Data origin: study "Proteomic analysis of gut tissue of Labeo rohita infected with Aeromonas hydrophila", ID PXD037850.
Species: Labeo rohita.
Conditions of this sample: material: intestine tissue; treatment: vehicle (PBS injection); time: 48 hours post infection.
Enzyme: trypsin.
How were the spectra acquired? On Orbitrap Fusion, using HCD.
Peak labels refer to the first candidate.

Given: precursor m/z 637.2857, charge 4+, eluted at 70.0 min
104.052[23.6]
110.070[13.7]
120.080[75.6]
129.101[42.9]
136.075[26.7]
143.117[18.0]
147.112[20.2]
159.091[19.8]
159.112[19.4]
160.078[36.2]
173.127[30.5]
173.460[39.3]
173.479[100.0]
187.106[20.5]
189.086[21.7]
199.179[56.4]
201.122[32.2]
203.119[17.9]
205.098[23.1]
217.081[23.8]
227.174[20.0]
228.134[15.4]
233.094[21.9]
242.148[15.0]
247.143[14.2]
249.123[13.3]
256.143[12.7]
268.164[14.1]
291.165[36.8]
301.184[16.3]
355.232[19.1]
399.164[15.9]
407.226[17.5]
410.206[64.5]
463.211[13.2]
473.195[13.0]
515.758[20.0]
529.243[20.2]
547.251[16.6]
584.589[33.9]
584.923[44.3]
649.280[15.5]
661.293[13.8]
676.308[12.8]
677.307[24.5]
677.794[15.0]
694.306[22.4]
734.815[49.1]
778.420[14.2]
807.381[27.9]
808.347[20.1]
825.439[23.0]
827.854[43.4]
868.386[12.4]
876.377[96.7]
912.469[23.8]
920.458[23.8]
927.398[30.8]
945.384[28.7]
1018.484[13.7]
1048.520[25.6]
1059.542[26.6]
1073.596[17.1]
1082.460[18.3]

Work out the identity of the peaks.
ion	m/z
y1	147.11
y3	291.17
y5	463.21
y9	945.38
y9(2+)	473.20
y13(2+)	677.31
y14(2+)	734.82
y15(2+)	827.85
y16(2+)	876.38
y16(3+)	584.59
b2	233.09
b6	547.25
y1-H2O	129.10
y2-NH3	187.11
b6-H2O	529.24
b7-H2O	676.31
a2	205.10
internal PWD	399.16
imm M	104.05
imm H	110.07
imm F	120.08
imm W	159.09
y16(3+) 13C	584.92

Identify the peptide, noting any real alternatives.
MTGSGIFTPWDSLAHHDTEGDSGK - very high, 99%

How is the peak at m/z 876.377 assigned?
The ion at m/z 876.377 is y16(2+), corresponding to the last 16 residues (PWDSLAHHDTEGDSGK), charge 2+.

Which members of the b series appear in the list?
b2 and b6.

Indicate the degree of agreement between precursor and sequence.
m/z (calc) = 637.2868; error = -1.7 ppm.